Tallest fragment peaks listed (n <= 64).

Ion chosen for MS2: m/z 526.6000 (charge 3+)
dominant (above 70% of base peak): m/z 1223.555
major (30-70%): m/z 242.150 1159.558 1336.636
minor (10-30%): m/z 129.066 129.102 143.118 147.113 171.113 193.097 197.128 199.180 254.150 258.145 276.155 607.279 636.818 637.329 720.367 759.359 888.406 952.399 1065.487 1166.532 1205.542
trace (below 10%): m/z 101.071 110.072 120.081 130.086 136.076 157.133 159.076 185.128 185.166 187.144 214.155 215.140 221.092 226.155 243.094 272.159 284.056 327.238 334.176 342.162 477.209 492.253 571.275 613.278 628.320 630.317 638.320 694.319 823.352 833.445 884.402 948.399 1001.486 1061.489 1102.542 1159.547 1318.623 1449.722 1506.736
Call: AGLLGTLEEM(ox)RDEK - high, 99%
Modifications: oxidation on M10
Chemical formula: C65H112N18O25S
Calculated mass: 1576.7767 Da
Bond coverage: 11 of 13
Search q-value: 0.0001
Precursor neutral mass: 1576.778 Da
Order not fixed by the main ion series: M10-D12
Ion assignments: 1223.555: y10, 1336.636: y11, 242.150: b3, 1159.558: y10-CH4SO, 258.145: y2-H2O, 276.155: y2, 1065.487: y8, 254.150: int. LGT-H2O, 143.118: int. GL-CO, 1205.542: y10-H2O, 952.399: y7, 129.102: y1-H2O, 1166.532: y9, 147.113: y1, 888.406: y7-CH4SO, 171.113: int. GL, 129.066: b2, 197.128: int. TL-H2O, 759.359: y6-CH4SO, 272.159: int. LGT, 1001.486: y8-CH4SO, 1506.736: y13, 187.144: int. TL-CO, 1318.623: y11-H2O, 823.352: y6, 101.071: a2, 130.086: y1-NH3, 215.140: int. TL, 1102.542: y9-CH4SO, 214.155: a3, 630.317: y5-CH4SO, 1449.722: y12, 159.076: int. GT, 694.319: y5

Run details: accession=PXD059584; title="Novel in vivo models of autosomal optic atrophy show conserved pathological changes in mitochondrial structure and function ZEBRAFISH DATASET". Organism of origin: Danio rerio. Sample details: material: larval heads. The proteins had been digested by trypsin. Mass spectrometer used: Q Exactive. Peaks come from MaxQuant's processed lists, in which most multiply charged fragments are given as 1+.